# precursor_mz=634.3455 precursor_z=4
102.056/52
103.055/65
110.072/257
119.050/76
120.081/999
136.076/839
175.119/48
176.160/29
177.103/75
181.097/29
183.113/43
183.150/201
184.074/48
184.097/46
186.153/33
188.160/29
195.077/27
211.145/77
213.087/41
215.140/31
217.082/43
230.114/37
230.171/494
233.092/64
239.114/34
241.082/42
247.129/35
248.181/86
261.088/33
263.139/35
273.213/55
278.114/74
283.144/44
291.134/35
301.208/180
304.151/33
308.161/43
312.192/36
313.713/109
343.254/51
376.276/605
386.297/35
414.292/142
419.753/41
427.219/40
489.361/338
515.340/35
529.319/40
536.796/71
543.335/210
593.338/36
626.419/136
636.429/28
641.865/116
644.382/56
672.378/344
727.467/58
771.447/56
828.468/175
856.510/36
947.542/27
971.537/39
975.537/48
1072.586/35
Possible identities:
  [TMT6plex]-ALEEVGFYNPLTDETHLK[TMT6plex]	almost certain
Formula: C110[13C]8H182N24[15N]2O35; Calculated monoisotopic mass: 2533.3470 Da; Precursor error: +2.3 ppm; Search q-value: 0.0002; Organism: Emiliania huxleyi; Precursor neutral mass: 2533.353 Da; Stretches of unproven order: Y8-N9
Assigned peaks:
| m/z | ion |
|---|---|
| 102.06 | E immonium |
| 110.07 | H immonium |
| 120.08 | F immonium |
| 136.08 | Y immonium |
| 183.15 | int. PL-CO |
| 211.15 | int. PL |
| 215.14 | int. LT |
| 217.08 | int. TD |
| 230.17 | intact tag |
| 239.11 | int. TH |
| 273.21 | a1 |
| 278.11 | int. YN |
| 301.21 | b1 |
| 312.19 | int. PLT |
| 313.71 | y3²⁺ |
| 376.28 | y1 |
| 386.30 | a2 |
| 414.29 | b2 |
| 419.75 | y5-H2O²⁺ |
| 427.22 | int. PLTD |
| 489.36 | y2 |
| 515.34 | a3 |
| 536.80 | y7²⁺ |
| 543.34 | b3 |
| 593.34 | y8²⁺ |
| 626.42 | y3 |
| 641.87 | y9²⁺ |
| 644.38 | a4 |
| 672.38 | b4 |
| 727.47 | y4 |
| 771.45 | b5 |
| 828.47 | b6 |
| 856.51 | y5 |
| 947.54 | a7 |
| 971.54 | y6 |
| 975.54 | b7 |
| 1072.59 | y7 |

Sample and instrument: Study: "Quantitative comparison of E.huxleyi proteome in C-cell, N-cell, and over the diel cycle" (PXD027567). Species: Emiliania huxleyi. Proteins were subjected to digestion with trypsin. Acquired on Q Exactive HF with HCD.